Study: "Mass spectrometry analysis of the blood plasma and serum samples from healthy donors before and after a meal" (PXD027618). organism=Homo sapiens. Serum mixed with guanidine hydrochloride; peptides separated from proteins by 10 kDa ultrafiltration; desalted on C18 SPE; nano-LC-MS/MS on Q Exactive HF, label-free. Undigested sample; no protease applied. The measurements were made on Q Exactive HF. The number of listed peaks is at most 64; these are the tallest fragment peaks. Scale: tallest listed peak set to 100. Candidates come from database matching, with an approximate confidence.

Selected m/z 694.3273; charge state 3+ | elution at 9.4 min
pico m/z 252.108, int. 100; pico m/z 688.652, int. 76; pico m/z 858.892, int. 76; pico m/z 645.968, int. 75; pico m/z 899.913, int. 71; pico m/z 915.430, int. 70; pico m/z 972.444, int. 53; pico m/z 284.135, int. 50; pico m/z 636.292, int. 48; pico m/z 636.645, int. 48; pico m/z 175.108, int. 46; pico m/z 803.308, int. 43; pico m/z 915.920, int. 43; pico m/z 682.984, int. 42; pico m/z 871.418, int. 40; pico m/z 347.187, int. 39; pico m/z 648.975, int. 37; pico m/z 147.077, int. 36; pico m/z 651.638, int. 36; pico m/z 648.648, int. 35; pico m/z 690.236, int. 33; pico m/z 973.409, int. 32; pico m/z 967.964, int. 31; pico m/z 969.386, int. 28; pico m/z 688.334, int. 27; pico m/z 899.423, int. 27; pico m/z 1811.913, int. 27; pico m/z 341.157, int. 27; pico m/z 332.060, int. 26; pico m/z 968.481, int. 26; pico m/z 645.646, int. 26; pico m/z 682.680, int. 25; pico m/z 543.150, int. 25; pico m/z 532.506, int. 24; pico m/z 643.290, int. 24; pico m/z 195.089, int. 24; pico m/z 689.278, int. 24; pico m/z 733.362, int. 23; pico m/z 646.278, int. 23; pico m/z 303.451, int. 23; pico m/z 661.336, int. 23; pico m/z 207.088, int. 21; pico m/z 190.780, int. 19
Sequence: HNLGHGHKHERDQGHGHQ
Confidence: 90%
Mods: none | Monoisotopic mass: 2079.9596 Da | Error: +0.2 ppm | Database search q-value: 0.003 | Organism: Homo sapiens | Observed mass: 2079.960 Da
What each peak is:
ion	m/z
y1	147.077
y2	284.135
y3	341.157
y15++	858.892
y16++	915.430
y17++	972.444
y17+++	648.648
b2	252.108
b16++	899.423
b17++	967.964
y6-NH3	646.278
b3-H2O	347.187
prec-H2O+++	688.334
prec-NH3+++	688.652
internal GH	195.089
y17+++ iso1	648.975
y16++ iso1	915.920
b17++ iso1	968.481